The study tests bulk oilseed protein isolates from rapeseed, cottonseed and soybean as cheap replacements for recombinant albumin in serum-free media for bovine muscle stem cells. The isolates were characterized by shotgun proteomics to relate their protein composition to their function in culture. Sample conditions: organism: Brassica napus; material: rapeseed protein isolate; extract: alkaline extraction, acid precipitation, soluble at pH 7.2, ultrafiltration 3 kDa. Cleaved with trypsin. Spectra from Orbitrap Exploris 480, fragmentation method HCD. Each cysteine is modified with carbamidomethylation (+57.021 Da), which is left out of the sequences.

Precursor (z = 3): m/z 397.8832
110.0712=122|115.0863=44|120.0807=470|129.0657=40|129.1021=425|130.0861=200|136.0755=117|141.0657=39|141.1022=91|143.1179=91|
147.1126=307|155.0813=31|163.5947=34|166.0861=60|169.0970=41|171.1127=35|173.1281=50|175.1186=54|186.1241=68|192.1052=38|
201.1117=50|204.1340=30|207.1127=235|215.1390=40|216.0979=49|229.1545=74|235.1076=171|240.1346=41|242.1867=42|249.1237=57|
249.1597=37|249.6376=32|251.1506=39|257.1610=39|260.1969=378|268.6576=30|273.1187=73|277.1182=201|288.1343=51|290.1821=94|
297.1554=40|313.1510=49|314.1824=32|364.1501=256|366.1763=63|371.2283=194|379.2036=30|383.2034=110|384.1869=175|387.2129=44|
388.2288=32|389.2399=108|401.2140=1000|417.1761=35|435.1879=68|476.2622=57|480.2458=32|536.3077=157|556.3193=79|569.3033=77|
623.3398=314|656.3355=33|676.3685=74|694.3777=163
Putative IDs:
#1 KQSGPASFEIK | 98%
Mods: none; Elemental formula: C53H86N14O17; Theoretical neutral mass: 1190.6295 Da; Precursor mass error: -1.5 ppm; Bond coverage: 8 of 10; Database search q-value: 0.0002; Observed mass: 1190.628 Da; Order not fixed by the main ion series: K1-Q2, S3-G4
Ion assignments:
| m/z | ion |
|---|---|
| 401.2140 | b4 |
| 120.0807 | b2-H2O++ |
| 129.1021 | y1-H2O |
| 260.1969 | y2 |
| 623.3398 | y5 |
| 147.1126 | y1 |
| 364.1501 | int SFE |
| 207.1127 | int SF-CO |
| 277.1182 | int FE |
| 130.0861 | y1-NH3 |
| 371.2283 | y3-H2O |
| 384.1869 | b4-NH3 |
| 235.1076 | int SF |
| 694.3777 | y6 |
| 536.3077 | y4 |
| 383.2034 | b4-H2O |
| 389.2399 | y3 |
| 141.1022 | int PA-CO |
| 569.3033 | b6 |
| 676.3685 | y6-H2O |
| 273.1187 | int QSG |
| 435.1879 | int ASFE |
| 249.1237 | int FE-CO |
| 201.1117 | b4++ |
| 216.0979 | int QS |
| 313.1510 | int SGPA |
| 387.2129 | y7-H2O++ |
| 242.1867 | y2-H2O |
| 240.1346 | b2-NH3 |
| 169.0970 | int PA |
| 257.1610 | b2 |
| 192.1052 | b4-H2O++ |
| 163.5947 | b3-H2O++ |
| 656.3355 | b7 |
| 249.6376 | b5++ |
| 155.0813 | int GP |
| 268.6576 | y4++ |